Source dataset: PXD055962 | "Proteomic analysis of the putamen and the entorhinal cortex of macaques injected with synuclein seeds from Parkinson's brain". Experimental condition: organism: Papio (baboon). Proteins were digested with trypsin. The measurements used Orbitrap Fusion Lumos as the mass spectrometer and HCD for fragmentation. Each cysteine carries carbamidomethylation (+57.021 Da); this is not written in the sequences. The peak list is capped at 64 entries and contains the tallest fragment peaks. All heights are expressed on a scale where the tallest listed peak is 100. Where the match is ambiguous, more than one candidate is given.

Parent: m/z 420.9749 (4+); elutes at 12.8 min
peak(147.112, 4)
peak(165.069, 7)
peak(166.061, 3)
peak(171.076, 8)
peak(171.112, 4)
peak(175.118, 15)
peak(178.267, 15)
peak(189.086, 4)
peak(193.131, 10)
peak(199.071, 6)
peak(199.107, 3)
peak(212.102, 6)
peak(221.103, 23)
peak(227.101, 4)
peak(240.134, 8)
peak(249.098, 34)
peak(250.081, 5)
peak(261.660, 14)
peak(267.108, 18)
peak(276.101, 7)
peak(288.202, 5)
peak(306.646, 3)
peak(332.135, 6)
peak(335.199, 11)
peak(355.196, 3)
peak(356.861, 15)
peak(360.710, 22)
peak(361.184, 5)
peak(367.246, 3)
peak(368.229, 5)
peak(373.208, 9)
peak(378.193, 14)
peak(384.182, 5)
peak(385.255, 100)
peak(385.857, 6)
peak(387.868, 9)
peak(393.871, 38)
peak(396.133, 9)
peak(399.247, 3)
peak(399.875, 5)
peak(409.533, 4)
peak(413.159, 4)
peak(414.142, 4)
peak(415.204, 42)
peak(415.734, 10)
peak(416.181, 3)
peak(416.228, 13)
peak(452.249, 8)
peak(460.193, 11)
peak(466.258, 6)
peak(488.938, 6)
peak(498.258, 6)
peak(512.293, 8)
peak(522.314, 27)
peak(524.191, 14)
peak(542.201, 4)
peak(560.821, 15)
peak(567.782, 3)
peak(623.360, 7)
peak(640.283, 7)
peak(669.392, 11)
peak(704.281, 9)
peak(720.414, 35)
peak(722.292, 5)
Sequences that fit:
1) ESSEKPPEKPAKPEK - fairly confident
PTMs: none
Calculated mass: 1679.8730 Da
Error: -1.5 ppm
Share of listed intensity explained: 11%
Bonds covered: 7 of 14
Observed mass: 1679.870 Da
Residues the ladder does not order: E1-S2, S3-K5, P7-E8, P10-K12, P13-E14
Peak annotations: y1 at 147.112 | a2 at 189.086 | b2-H2O at 199.071 | y6^2+ at 335.199 | y3-H2O at 355.196 | y3 at 373.208 | y7^2+ at 399.247 | y13^3+ at 488.938 | y9^2+ at 512.293 | y10^2+ at 560.821 | y6 at 669.392